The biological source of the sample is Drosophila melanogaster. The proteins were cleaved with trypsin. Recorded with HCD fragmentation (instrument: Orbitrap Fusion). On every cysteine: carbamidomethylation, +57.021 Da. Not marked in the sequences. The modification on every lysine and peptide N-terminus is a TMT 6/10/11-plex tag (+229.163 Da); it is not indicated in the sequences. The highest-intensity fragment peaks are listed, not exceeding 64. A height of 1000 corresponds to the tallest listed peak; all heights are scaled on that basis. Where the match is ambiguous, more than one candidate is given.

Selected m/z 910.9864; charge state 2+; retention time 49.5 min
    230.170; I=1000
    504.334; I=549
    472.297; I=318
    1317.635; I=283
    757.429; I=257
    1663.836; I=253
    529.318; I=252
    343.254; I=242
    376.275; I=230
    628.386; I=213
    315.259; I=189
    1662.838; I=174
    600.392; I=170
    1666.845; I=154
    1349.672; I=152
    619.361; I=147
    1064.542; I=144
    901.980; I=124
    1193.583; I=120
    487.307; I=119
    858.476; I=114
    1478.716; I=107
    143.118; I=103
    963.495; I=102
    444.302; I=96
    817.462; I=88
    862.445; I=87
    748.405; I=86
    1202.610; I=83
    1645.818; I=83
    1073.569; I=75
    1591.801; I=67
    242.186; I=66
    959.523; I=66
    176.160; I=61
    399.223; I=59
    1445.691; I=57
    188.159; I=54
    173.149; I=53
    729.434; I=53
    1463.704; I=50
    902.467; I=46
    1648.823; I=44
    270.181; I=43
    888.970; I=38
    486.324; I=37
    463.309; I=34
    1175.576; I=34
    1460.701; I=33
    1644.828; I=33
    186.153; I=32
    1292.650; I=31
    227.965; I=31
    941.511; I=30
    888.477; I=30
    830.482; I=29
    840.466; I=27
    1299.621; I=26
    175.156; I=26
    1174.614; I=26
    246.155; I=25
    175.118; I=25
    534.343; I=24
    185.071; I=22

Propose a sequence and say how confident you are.
LEGVETTNEDQK [firm, 99%]

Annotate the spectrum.
tag ion at 230.170, y2 at 504.334, b2 at 472.297, b10 at 1317.635, b5 at 757.429, b3 at 529.318, b1 at 343.254, y1 at 376.275, b4 at 628.386, a1 at 315.259, a4 at 600.392, y10 at 1349.672, y3 at 619.361, y7 at 1064.542, prec-H2O(2+) at 901.980, y8 at 1193.583, y2-NH3 at 487.307, b6 at 858.476, y11 at 1478.716, y6 at 963.495, a2 at 444.302, y5 at 862.445, y4 at 748.405, b9 at 1202.610, b8 at 1073.569, b7 at 959.523, b11 at 1445.691, a5 at 729.434, prec-NH3(2+) at 902.467, y2-H2O at 486.324, y8-H2O at 1175.576, y11-H2O at 1460.701, y9 at 1292.650, b7-H2O at 941.511, a6 at 830.482, b6-H2O at 840.466, b10-H2O at 1299.621, a9 at 1174.614